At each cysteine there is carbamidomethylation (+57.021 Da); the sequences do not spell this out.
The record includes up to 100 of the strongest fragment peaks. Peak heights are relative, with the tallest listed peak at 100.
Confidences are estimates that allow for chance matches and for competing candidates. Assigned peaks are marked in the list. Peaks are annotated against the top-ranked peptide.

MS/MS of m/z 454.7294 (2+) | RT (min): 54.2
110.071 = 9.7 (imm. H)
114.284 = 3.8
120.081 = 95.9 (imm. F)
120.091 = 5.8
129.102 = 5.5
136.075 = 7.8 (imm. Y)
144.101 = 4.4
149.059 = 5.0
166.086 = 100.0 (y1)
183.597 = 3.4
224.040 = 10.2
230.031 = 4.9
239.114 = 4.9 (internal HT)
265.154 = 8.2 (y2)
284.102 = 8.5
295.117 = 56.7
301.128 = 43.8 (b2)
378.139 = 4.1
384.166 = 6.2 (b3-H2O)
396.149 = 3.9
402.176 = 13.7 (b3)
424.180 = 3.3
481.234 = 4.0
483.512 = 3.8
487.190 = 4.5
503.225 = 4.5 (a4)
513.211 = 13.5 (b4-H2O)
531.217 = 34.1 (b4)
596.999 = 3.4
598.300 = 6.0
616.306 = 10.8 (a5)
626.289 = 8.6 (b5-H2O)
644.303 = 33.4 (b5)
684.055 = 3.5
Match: YHTEIVF (confidence 98%)
PTMs: none
Molecular formula: C44H61N9O12
Theoretical neutral mass: 907.4440 Da
Precursor error: +0.3 ppm
Bonds covered: 5 of 6
Precursor neutral mass: 907.444 Da
Cleavage: one end was not made by the enzyme
Order not shown by the fragments: Y1-H2

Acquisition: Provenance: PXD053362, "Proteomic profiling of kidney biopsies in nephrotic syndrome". Taxonomy: Homo sapiens. Kidney biopsies from children and adults with idiopathic nephrotic syndrome, classified as minimal change disease or focal segmental glomerulosclerosis across three age groups, were laser-microdissected into glomeruli and tubulointerstitium and analysed by label-free proteomics. The aim was to find proteomic patterns related to histological pattern and age. Proteolysis was carried out with trypsin. Tandem mass spectra were obtained on Orbitrap Exploris 480 by means of HCD fragmentation.